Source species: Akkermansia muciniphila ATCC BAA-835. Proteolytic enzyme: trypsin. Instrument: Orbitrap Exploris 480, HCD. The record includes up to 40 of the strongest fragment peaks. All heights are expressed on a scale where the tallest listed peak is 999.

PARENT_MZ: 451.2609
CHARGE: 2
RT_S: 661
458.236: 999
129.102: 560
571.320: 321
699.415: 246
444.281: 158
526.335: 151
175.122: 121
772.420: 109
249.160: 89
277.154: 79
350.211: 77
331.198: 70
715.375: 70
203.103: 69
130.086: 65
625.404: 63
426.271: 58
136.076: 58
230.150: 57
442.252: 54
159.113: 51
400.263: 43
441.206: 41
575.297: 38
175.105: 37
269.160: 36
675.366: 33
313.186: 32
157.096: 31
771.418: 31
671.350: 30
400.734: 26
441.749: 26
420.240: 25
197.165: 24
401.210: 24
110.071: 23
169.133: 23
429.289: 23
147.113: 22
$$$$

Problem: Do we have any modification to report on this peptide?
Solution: Negative.

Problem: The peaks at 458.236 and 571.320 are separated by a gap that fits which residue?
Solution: The residue mass of leucine or isoleucine (L/I) is 113.084, which matches the gap of 113.084.

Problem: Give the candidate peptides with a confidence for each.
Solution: TTKIPADR (0.99)

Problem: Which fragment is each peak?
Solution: 458.236 y4, 571.320 y5, 699.415 y6, 444.281 b4, 350.211 y6(2+), 331.198 b3, 203.103 b2, 426.271 b4-H2O, 230.150 TK internal, 442.252 prec-H2O(2+), 441.206 y4-NH3, 175.105 a2, 313.186 b3-H2O, 400.734 y7(2+)